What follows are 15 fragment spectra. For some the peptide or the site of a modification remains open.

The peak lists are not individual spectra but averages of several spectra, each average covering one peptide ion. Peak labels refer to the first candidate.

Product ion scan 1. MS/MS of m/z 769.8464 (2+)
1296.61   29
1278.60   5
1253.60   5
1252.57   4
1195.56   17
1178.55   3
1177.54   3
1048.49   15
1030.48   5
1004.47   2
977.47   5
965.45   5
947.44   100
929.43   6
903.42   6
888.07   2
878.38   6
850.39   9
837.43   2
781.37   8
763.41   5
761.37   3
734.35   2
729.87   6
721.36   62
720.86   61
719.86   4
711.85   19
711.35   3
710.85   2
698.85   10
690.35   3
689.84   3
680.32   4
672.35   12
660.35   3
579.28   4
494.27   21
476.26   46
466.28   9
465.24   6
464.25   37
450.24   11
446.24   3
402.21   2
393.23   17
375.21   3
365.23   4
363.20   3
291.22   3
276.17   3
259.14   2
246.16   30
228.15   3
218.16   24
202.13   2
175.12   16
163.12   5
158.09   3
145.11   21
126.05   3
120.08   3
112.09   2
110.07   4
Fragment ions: y1 +R 175.12 | y2 +T 276.17 | y3 +S 363.20 | y4 +T 464.25 | y5 +D 579.28 | y6 +T 680.32 | y7 +T 781.37 | b1 +[iTRAQ4plex]-T 246.16 | b2 +F 393.23 | b3 +T 494.27 | y1-NH3 158.09 | y2-NH3 259.14 | y4-H2O 446.24 | y8-H3PO4 850.39 | y9-H3PO4 947.44 | y10-H3PO4 1048.49 | y11-H3PO4 1195.56 | b2-H2O 375.21 | b3-H2O 476.26 | b5-H3PO4 660.35 | b8-H3PO4 977.47 | a1 218.16 | a2 365.23 | a3 466.28 | p-H3PO4^2 720.86 | imm(R-NH3) 112.09 | imm(F) 120.08 | cleaved tag 145.11 | y4 iso1 465.24 | p-H3PO4^2 iso1 721.36
Matches:
1. [iTRAQ4plex]-TFTPS[Phospho]TTDTSTR (prob. 0.95)
Monoisotopic mass: 1537.6783 Da

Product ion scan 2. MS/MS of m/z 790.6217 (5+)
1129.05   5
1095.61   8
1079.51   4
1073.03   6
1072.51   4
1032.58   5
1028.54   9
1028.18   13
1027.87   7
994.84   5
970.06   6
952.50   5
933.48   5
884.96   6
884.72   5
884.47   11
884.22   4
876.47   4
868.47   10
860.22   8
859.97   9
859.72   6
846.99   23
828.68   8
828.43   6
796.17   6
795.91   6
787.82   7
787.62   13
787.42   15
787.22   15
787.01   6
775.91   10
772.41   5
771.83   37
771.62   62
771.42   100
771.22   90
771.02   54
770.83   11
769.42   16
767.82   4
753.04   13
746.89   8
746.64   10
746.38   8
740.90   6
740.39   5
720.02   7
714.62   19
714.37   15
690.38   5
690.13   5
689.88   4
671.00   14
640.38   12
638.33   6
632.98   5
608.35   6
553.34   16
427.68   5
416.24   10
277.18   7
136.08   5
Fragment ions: y5 553.34 | y5^2 277.18 | y6 +S 640.38 | y7 +E 769.42 | y8 +V 868.47 | y10 +QV 1095.61 | y14^2 846.99 | y16^2 +FV 970.06 | y25^3 1032.58 | b2 +[iTRAQ4plex]-RD 416.24 | b5^2 +S[Phospho]RD 427.68 | b14^3 671.00 | b15^2 +F 1079.51 | b15^3 720.02 | b16^2 +V 1129.05 | b16^3 753.04 | b21^3 994.84 | b22^3 +V 1027.87 | p-H3PO4^5 771.02 | p-H2O^5 787.01 | p-NH3^5 787.22 | p-H3PO4^5 iso1 771.22 | p-H3PO4^5 iso2 771.42 | p-H3PO4^5 iso3 771.62 | p-NH3^5 iso1 787.42 | p-NH3^5 iso2 787.62 | p-NH3^5 iso3 787.82 | b22^3 iso1 1028.18
Matches:
1. [iTRAQ4plex]-RDS[Phospho]RDVGEEK[iTRAQ4plex]ELLDFVPK[iTRAQ4plex]LDQVVESPAIPR (prob. 0.90)
Monoisotopic mass: 3948.0723 Da

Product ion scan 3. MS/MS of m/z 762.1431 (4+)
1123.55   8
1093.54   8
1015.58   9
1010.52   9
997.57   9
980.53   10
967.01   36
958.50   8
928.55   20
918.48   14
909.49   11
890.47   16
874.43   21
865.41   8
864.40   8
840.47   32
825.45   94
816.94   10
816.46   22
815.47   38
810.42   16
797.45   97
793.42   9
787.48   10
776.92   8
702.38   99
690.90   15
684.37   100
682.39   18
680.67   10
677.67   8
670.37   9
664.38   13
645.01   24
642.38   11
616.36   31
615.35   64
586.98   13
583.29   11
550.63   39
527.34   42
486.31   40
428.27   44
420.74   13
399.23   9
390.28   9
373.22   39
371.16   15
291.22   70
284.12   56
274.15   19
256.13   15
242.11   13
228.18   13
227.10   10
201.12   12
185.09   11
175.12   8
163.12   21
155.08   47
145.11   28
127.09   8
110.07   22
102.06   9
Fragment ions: y1 +K[iTRAQ4plex] 291.22 | y2 +H 428.27 | y3 +V 527.34 | y4 +D 642.38 | y6 +PT 840.47 | y6^2 420.74 | y13^2 874.43 | y13^3 583.29 | y16^3 +PGE 677.67 | b1 +[iTRAQ4plex]-E 274.15 | b2 +V 373.22 | b3 +L 486.31 | b4 +E 615.35 | b5 +S 702.38 | b6 +I 815.47 | b7 +L 928.55 | b8 +S 1015.58 | y7-H3PO4 909.49 | y8-H3PO4 980.53 | y10-H3PO4^2 690.90 | y12-H3PO4^2 776.92 | y13-H3PO4^2 825.45 | y15-H3PO4^2 918.48 | y16-H3PO4^2 967.01 | y17-H3PO4^2 1010.52 | b5-H2O 684.37 | b6-H2O 797.45 | b8-H2O 997.57 | a6 787.48 | int(PG-CO) 127.09 | int(PG) 155.08 | int(SP) 185.09 | int(SI) 201.12 | int(EP) 227.10 | int(SPG) 242.11 | int(PGE) 284.12 | int(SPGE) 371.16 | int(PGDQK[iTRAQ4plex]) 670.37 | imm(E) 102.06 | imm(H) 110.07 | cleaved tag 145.11 | b6 iso1 816.46
Matches:
1. [iTRAQ4plex]-EVLESILSPGEPGDQK[iTRAQ4plex]AS[Phospho]PTDVHK[iTRAQ4plex] (prob. 0.99)
Monoisotopic mass: 3044.5433 Da

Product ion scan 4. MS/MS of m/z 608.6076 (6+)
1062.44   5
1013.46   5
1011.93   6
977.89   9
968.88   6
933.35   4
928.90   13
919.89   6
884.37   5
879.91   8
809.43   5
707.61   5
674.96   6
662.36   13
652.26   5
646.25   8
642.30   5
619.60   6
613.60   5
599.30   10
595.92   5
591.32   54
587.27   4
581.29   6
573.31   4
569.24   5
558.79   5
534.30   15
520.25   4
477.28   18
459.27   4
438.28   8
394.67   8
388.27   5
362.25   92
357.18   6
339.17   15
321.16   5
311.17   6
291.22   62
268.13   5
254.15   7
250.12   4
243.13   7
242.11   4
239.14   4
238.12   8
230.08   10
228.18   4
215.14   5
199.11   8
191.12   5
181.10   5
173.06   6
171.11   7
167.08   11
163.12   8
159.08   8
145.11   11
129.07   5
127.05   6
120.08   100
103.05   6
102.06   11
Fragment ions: y1 +K[iTRAQ4plex] 291.22 | y2 +A 362.25 | y3 +D 477.28 | y3^2 239.14 | y4 +G 534.30 | y5 +G 591.32 | y6 +A 662.36 | y7 +F 809.43 | b14^2 977.89 | b14^3 652.26 | y3-H2O 459.27 | y5-H2O 573.31 | b3-H3PO4^2 254.15 | b4-H3PO4^2 311.17 | b5-H3PO4^2 394.67 | b8-H3PO4^2 569.24 | b13-H2O^2 933.35 | b14-H3PO4^2 928.90 | b14-H2O^2 968.88 | int(AG) 129.07 | int(SA) 159.08 | int(TP-CO) 171.11 | int(GD) 173.06 | int(TP-H2O) 181.10 | int(TP) 199.11 | int(TL) 215.14 | int(GGD) 230.08 | int(LE) 243.13 | int(APST) 357.18 | int(REFS) 520.25 | int(PTGTLE) 599.30 | imm(E) 102.06 | imm(F) 120.08 | cleaved tag 145.11
Matches:
1. [iTRAQ4plex]-HRS[Phospho]NS[Phospho]FSDEREFSAPSTPTGTLEFAGGDAK[iTRAQ4plex] (prob. 0.75)
2. [iTRAQ4plex]-HRS[Phospho]NSFS[Phospho]DEREFSAPSTPTGTLEFAGGDAK[iTRAQ4plex] (prob. 0.10)

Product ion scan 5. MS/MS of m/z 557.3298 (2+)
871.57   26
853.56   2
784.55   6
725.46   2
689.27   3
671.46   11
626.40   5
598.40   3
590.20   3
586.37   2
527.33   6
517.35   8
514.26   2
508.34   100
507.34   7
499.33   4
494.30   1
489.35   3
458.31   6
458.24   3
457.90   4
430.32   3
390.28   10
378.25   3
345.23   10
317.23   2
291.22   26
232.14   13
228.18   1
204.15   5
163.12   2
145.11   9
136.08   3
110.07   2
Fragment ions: y1 +K[iTRAQ4plex] 291.22 | y2 +V 390.28 | y3 +V 489.35 | b1 +[iTRAQ4plex]-S 232.14 | b2 +L 345.23 | b3 +L 458.31 | y5-H3PO4 671.46 | y6-H3PO4 784.55 | b4-H3PO4 527.33 | b5-H3PO4 626.40 | b6-H3PO4 725.46 | a1 204.15 | a2 317.23 | a3 430.32 | p-H3PO4^2 508.34 | cleaved tag 145.11
Matches:
1. [iTRAQ4plex]-SLLS[Phospho]VVK[iTRAQ4plex] (prob. 0.99)
Monoisotopic mass: 1112.6450 Da

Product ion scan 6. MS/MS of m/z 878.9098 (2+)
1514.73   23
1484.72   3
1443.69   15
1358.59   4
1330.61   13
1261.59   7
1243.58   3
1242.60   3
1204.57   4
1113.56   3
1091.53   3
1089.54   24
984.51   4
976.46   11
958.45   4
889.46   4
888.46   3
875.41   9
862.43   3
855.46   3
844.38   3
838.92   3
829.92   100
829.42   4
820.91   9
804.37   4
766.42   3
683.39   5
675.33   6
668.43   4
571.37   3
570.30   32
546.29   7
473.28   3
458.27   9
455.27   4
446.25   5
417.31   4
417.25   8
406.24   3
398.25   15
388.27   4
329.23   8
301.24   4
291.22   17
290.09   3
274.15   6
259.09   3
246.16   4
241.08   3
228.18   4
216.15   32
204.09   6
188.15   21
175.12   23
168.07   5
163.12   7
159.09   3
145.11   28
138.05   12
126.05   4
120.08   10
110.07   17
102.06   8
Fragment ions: y1 +R 175.12 | y3 +LE 417.25 | y4 +E 546.29 | y5 +E 675.33 | y6 +E 804.37 | y7 +A 875.41 | y8 +T 976.46 | y9 +L 1089.54 | y10 +D 1204.57 | y11 +G 1261.59 | b1 +[iTRAQ4plex]-A 216.15 | b2 +I 329.23 | y8-H2O 958.45 | y11-H2O 1243.58 | y12-H3PO4 1330.61 | y13-H3PO4 1443.69 | b3-H3PO4 398.25 | b4-H3PO4 455.27 | b5-H3PO4 570.30 | b6-H3PO4 683.39 | b8-H3PO4 855.46 | b9-H3PO4 984.51 | b10-H3PO4 1113.56 | b11-H3PO4 1242.60 | b13-H3PO4 1484.72 | a1 188.15 | a2 301.24 | p-H3PO4^2 829.92 | int(EE-H2O) 241.08 | int(EE) 259.09 | imm(E) 102.06 | cleaved tag 145.11
Matches:
1. [iTRAQ4plex]-AIS[Phospho]GDLTAEEELER (prob. 0.99)
Monoisotopic mass: 1755.8050 Da

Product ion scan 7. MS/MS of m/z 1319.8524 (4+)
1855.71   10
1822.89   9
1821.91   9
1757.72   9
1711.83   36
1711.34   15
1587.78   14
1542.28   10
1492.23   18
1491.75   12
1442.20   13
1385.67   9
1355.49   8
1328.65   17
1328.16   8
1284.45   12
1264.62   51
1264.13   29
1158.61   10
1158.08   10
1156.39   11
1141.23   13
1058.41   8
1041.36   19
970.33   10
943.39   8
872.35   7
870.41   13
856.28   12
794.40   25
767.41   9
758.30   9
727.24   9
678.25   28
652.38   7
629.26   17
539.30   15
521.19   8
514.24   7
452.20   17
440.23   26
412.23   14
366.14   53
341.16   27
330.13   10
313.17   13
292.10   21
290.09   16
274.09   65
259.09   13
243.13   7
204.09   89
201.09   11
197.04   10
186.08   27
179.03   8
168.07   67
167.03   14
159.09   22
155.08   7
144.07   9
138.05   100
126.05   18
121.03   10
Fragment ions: y7 870.41 | y11 1264.62 | y14 +PPE 1587.78 | y14^2 794.40 | y16 +PH 1821.91 | y21^2 1158.08 | y23^2 +PD 1264.13 | y24^2 +Q 1328.16 | y25^2 +D 1385.67 | y26^2 +L 1442.20 | y27^2 +V 1491.75 | y31^2 1711.34 | y31^3 1141.23 | b5 727.24 | b6 +E 856.28 | b7 +N 970.33 | b8 +A 1041.36 | b9 +D 1156.39 | b10 +Q 1284.45 | b11 +A 1355.49 | b15 1855.71 | b4-H3PO4 514.24 | b5-H3PO4 629.26 | b6-H3PO4 758.30 | b7-H3PO4 872.35 | b8-H3PO4 943.39 | b9-H3PO4 1058.41 | b15-H3PO4 1757.72 | int(AEE) 330.13 | int(PGW) 341.16 | int(PGWV) 440.23 | int(PGWVV) 539.30 | int(PGWVVL) 652.38 | imm(W) 159.09 | y24^2 iso1 1328.65 | y27^2 iso1 1492.23 | y31^2 iso1 1711.83 | y16 iso1 1822.89
Matches:
1. [iTRAQ4plex]-NGS[Phospho]EDENADQAEELEPGWVVLDQPDAATHLPHPPEPSPLPPGWEER (prob. 0.90)
Monoisotopic mass: 5275.3806 Da

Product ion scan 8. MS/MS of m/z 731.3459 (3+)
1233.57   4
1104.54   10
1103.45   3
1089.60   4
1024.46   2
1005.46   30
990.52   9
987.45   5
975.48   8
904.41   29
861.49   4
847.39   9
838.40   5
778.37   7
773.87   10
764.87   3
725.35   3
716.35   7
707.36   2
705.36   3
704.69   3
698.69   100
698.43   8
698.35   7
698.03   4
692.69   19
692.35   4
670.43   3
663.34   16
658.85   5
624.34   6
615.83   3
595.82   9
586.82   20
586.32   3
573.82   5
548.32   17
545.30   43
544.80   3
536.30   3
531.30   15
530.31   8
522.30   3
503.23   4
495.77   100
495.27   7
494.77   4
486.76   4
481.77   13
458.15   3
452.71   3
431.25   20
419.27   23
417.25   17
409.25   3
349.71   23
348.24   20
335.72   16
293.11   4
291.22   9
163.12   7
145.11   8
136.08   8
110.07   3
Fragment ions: y1 +K[iTRAQ4plex] 291.22 | y2 +G 348.24 | y3 +A 419.27 | y4 +E 548.32 | y5 +D 663.34 | y6 +D 778.37 | y9 +TGS[Phospho] 1103.45 | b4^2 349.71 | b5 +Y 861.49 | b5^2 431.25 | b6 +E 990.52 | b6^2 495.77 | b7 +V 1089.60 | b7^2 545.30 | b8^2 +T 595.82 | b9^2 +G 624.34 | y4-H2O 530.31 | y7-H3PO4 847.39 | y8-H3PO4 904.41 | y8-H3PO4^2 452.71 | y9-H3PO4 1005.46 | y9-H3PO4^2 503.23 | y10-H3PO4 1104.54 | y11-H3PO4 1233.57 | b6-H2O^2 486.76 | b7-H2O^2 536.30 | b8-H2O^2 586.82 | b10-H3PO4^2 658.85 | b11-H3PO4^2 716.35 | b12-H3PO4^2 773.87 | b13-H3PO4^2 838.40 | p-H3PO4^3 698.69 | p-H2O^3 725.35 | int(YE) 293.11 | imm(H) 110.07 | imm(Y) 136.08 | cleaved tag 145.11
Matches:
1. [iTRAQ4plex]-SK[iTRAQ4plex]GHYEVTGS[Phospho]DDEAGK[iTRAQ4plex] (prob. 0.99)
Monoisotopic mass: 2191.0160 Da

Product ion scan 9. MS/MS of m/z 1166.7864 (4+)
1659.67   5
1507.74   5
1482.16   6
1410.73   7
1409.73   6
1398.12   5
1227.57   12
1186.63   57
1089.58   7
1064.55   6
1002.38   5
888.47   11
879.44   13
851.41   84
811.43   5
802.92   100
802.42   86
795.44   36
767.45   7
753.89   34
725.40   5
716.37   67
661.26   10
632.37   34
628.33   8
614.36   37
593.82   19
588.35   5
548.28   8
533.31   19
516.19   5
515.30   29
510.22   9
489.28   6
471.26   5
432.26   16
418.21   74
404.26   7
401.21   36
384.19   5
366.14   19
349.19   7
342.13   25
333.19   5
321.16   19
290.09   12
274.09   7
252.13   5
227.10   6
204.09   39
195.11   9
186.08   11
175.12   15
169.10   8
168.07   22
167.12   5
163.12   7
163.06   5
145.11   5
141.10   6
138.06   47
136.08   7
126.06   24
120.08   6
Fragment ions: y1 +R 175.12 | y3 +PE 401.21 | y4 +F 548.28 | y6 +PA 716.37 | y7 +Y 879.44 | y9 +PL 1089.58 | y10 +P 1186.63 | y10^2 593.82 | y15^2 851.41 | b2 +[iTRAQ4plex]-TS 333.19 | b3 +V 432.26 | b4 +T 533.31 | b5 +V 632.37 | b6 +Y 795.44 | b9 +PGD 1064.55 | b23^2 1227.57 | b26^2 +PED 1398.12 | b28^2 +PA 1482.16 | y3-NH3 384.19 | y11-H3PO4^2 628.33 | y13-H3PO4 1409.73 | y14-H3PO4^2 753.89 | y15-H3PO4^2 802.42 | b4-H2O 515.30 | b5-H2O 614.36 | a3 404.26 | a6 767.45 | int(PA-CO) 141.10 | int(PP-CO) 167.12 | int(PA) 169.10 | int(PP) 195.11 | int(PE) 227.10 | int(PPG) 252.13 | int(DPE) 342.13 | int(PPPG) 349.19 | int(PPLY) 471.26 | int(PEDPA) 510.22 | int(PPPGS[Phospho]) 516.19 | imm(F) 120.08 | imm(Y) 136.08 | cleaved tag 145.11 | y15-H3PO4^2 iso1 802.92 | y13-H3PO4 iso1 1410.73
Matches:
1. [iTRAQ4plex]-TSVTVYPGDAFC[Carbamidomethyl]LHTPGGGGYGDPEDPAPPPGS[Phospho]PPLYPAFPER (prob. 0.90)
Monoisotopic mass: 4663.1165 Da

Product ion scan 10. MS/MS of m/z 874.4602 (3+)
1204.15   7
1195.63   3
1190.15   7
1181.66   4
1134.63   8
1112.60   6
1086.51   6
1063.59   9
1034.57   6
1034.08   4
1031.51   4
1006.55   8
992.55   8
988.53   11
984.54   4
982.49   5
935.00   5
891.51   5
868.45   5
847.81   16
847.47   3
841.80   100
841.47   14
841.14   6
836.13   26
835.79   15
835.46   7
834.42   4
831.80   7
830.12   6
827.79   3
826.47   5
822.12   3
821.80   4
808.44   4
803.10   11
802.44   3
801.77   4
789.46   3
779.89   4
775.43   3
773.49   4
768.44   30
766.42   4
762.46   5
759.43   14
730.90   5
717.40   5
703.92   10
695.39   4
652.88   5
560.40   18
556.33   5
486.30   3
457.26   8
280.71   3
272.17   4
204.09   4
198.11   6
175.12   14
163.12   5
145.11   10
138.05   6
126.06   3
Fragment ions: y1 +R 175.12 | y3 +LK[iTRAQ4plex] 560.40 | y3^2 280.71 | y5 +SD 762.46 | y6 +E 891.51 | y7 +T 992.55 | y8 +A 1063.59 | y9 +A 1134.63 | y10^2 +K[iTRAQ4plex] 703.92 | y11^2 +E 768.44 | y14^2 +FAD 935.00 | y15^2 +V 984.54 | y16^2 +V 1034.08 | b8 1086.51 | b11^2 +EK[iTRAQ4plex]A 779.89 | y11-H2O^2 759.43 | b3-H3PO4 457.26 | b4-H3PO4 556.33 | b8-H3PO4 988.53 | b10-H3PO4^2 695.39 | b11-H3PO4^2 730.90 | b12-H3PO4^2 766.42 | p-H3PO4^3 841.80 | p-H2O^3 868.45 | cleaved tag 145.11 | y16^2 iso1 1034.57
Matches:
1. [iTRAQ4plex]-RSS[Phospho]VVFADEK[iTRAQ4plex]AATESDLK[iTRAQ4plex]R (prob. 0.55)
2. [iTRAQ4plex]-RS[Phospho]SVVFADEK[iTRAQ4plex]AATESDLK[iTRAQ4plex]R (prob. 0.40)

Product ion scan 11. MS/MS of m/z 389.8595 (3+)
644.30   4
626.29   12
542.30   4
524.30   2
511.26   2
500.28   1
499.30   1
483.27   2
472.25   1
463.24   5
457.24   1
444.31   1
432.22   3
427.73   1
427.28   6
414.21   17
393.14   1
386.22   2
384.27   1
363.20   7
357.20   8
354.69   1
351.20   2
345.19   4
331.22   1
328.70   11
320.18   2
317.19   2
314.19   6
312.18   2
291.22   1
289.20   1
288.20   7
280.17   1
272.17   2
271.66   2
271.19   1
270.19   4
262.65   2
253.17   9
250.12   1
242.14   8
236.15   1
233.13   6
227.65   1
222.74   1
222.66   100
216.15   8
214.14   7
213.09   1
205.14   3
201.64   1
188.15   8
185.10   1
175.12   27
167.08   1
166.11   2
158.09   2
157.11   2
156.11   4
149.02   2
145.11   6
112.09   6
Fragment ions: y1 +R 175.12 | y2 +R 331.22 | y2^2 166.11 | y3 +L 444.31 | y3^2 222.66 | y4^2 +D 280.17 | y5^2 +P 328.70 | b1 +[iTRAQ4plex]-A 216.15 | b2 +E 345.19 | y1-H2O 157.11 | y1-NH3 158.09 | y2-NH3 314.19 | y3-NH3 427.28 | y3-NH3^2 214.14 | y4-NH3 542.30 | y4-NH3^2 271.66 | y5-NH3^2 320.18 | y6-H3PO4^2 363.20 | y7-H3PO4^2 427.73 | b3-H3PO4 414.21 | b4-H3PO4 511.26 | b5-H3PO4 626.29 | a1 188.15 | a2 317.19 | p-H3PO4^3 357.20 | int(PD) 213.09 | int(LR) 270.19 | imm(R-NH3) 112.09 | cleaved tag 145.11
Matches:
1. [iTRAQ4plex]-AES[Phospho]PDLRR (prob. 0.90)
Monoisotopic mass: 1166.5567 Da

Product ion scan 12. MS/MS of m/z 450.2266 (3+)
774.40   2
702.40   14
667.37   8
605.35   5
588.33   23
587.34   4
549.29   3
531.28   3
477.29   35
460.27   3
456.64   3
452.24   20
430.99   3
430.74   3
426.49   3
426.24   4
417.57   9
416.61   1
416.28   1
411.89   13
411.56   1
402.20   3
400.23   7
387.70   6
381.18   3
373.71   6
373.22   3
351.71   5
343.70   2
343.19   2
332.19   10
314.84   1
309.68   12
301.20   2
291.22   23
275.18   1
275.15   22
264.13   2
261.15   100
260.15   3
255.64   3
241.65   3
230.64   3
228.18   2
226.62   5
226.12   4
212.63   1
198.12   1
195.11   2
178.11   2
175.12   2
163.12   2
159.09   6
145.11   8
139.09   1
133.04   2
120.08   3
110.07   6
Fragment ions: y1 +K[iTRAQ4plex] 291.22 | y2 +W 477.29 | y3 +Q 605.35 | y4 +P 702.40 | y4^2 351.71 | y5^2 +P 400.23 | y2-NH3 460.27 | y2-NH3^2 230.64 | y3-H2O 587.34 | y3-NH3 588.33 | y4-NH3^2 343.19 | b3-H3PO4 452.24 | b3-H3PO4^2 226.62 | b4-H3PO4 549.29 | b4-H3PO4^2 275.15 | b6-H3PO4 774.40 | b6-H3PO4^2 387.70 | p-H3PO4^3 417.57 | int(PP) 195.11 | int(PQ-CO) 198.12 | int(PQ) 226.12 | imm(H) 110.07 | imm(W) 159.09 | cleaved tag 145.11
Matches:
1. [iTRAQ4plex]-T[Phospho]HSPPQWK[iTRAQ4plex] (prob. 0.55)
2. [iTRAQ4plex]-THS[Phospho]PPQWK[iTRAQ4plex] (prob. 0.45)

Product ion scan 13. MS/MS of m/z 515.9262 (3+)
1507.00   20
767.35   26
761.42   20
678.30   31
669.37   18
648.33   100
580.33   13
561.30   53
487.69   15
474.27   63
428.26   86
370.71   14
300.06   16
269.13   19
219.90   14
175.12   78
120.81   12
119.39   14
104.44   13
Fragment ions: y1 +R 175.12 | y4 +GLE 474.27 | y5 +S 561.30 | y6 +S 648.33 | y7 +L 761.42 | b3-H3PO4 428.26 | b6-H2O 767.35
Matches:
1. [iTRAQ4plex]-TS[Phospho]LSTALSSGLER (prob. 0.75)
2. [iTRAQ4plex]-T[Phospho]SLSTALSSGLER (prob. 0.20)

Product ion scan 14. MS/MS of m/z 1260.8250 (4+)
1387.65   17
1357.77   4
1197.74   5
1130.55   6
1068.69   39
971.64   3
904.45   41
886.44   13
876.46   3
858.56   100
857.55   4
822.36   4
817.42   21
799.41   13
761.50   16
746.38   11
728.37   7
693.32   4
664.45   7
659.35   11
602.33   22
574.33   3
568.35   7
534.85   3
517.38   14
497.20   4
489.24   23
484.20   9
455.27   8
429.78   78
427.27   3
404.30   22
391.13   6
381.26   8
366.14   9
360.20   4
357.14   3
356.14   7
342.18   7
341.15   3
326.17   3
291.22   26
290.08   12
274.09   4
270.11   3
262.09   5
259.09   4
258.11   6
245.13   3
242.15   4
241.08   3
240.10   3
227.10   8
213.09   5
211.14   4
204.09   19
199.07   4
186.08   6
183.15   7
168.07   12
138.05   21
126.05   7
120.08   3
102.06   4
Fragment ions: y1 +K[iTRAQ4plex] 291.22 | y2 +L 404.30 | y3 +L 517.38 | y4 +F 664.45 | y5 +P 761.50 | y5^2 381.26 | y6 +P 858.56 | y6^2 429.78 | y7 +L 971.64 | y8 +P 1068.69 | y8^2 534.85 | y9 +E 1197.74 | y10 +C[Carbamidomethyl] 1357.77 | b3 +[iTRAQ4plex]-AGS 360.20 | b4 +E 489.24 | b5 +I 602.33 | b6 +G 659.35 | b7 +S 746.38 | b8 +A 817.42 | b9 +S 904.45 | b11 +PE 1130.55 | b13 +EQ 1387.65 | b7-H2O 728.37 | b8-H2O 799.41 | b9-H2O 886.44 | a5 574.33 | a9 876.46 | int(PL-CO) 183.15 | int(PL) 211.14 | int(PD) 213.09 | int(PE) 227.10 | int(EQ-H2O) 240.10 | int(EE-H2O) 241.08 | int(LQ) 242.15 | int(PF) 245.13 | int(EQ) 258.11 | int(EE) 259.09 | int(TC[Carbamidomethyl]) 262.09 | int(PDG) 270.11 | int(C[Carbamidomethyl]E) 290.08 | int(PVE) 326.17 | int(QPD) 341.15 | int(PPF) 342.18 | int(PEE) 356.14 | int(PDGS) 357.14 | int(ETC[Carbamidomethyl]) 391.13 | int(LPPF) 455.27 | int(PEEQ) 484.20 | int(PPFLL) 568.35 | imm(E) 102.06 | imm(F) 120.08
Matches:
1. [iTRAQ4plex]-AGSEIGSASPEEQPDGSAS[Phospho]PVEMQDEGSEELQETC[Carbamidomethyl]EPLPPFLLK[iTRAQ4plex] (prob. 0.60)
2. [iTRAQ4plex]-AGSEIGSASPEEQPDGS[Phospho]ASPVEMQDEGSEELQETC[Carbamidomethyl]EPLPPFLLK[iTRAQ4plex] (prob. 0.15)
3. [iTRAQ4plex]-AGSEIGSASPEEQPDGSASPVEMQDEGS[Phospho]EELQETC[Carbamidomethyl]EPLPPFLLK[iTRAQ4plex] (prob. 0.10)

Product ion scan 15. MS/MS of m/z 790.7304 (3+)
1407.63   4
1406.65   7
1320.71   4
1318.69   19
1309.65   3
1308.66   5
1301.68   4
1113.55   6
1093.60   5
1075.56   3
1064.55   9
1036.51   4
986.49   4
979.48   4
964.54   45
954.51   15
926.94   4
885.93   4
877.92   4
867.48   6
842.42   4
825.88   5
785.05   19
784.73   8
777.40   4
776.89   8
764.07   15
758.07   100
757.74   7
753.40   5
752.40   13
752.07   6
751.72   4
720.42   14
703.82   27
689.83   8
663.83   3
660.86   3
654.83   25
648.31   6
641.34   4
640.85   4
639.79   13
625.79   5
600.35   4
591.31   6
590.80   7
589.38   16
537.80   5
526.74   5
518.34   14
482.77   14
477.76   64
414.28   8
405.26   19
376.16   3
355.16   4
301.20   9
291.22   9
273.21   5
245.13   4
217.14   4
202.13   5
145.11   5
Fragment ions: y1 +K[iTRAQ4plex] 291.22 | y2 +N 405.26 | y3 +L 518.34 | y4 +A 589.38 | y5 +M 720.42 | y6 +F 867.48 | y7 +P 964.54 | y7^2 482.77 | y10 +PEQ 1318.69 | y13^2 +RES[Phospho] 885.93 | b1 +[iTRAQ4plex]-G 202.13 | b2 +V 301.20 | b3 +L 414.28 | b5 +AD 600.35 | b8^2 +RES[Phospho] 526.74 | b10^2 +PE 639.79 | b11 +Q 1406.65 | b11^2 703.82 | b13^2 +PF 825.88 | b15^2 +MA 926.94 | y8-NH3 1075.56 | y10-NH3 1301.68 | y16-H3PO4^2 986.49 | b8-H3PO4 954.51 | b8-H3PO4^2 477.76 | b10-H3PO4^2 590.80 | b11-H3PO4 1308.66 | b11-H3PO4^2 654.83 | b13-H3PO4^2 776.89 | b14-H3PO4^2 842.42 | b15-H3PO4^2 877.92 | a2 273.21 | p-H3PO4^3 758.07 | p-H2O^3 784.73 | p-NH3^3 785.05 | int(PF-CO) 217.14 | int(PF) 245.13 | int(PEQ) 355.16 | int(PFM) 376.16 | cleaved tag 145.11 | b10-H3PO4^2 iso1 591.31 | b13-H3PO4^2 iso1 777.40 | b11-H3PO4 iso1 1309.65 | b11 iso1 1407.63
Matches:
1. [iTRAQ4plex]-GVLADRES[Phospho]PEQPFMALNK[iTRAQ4plex] (prob. 0.99)
Monoisotopic mass: 2369.1694 Da

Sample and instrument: Species: Mus musculus. MS2 fragmentation method: HCD.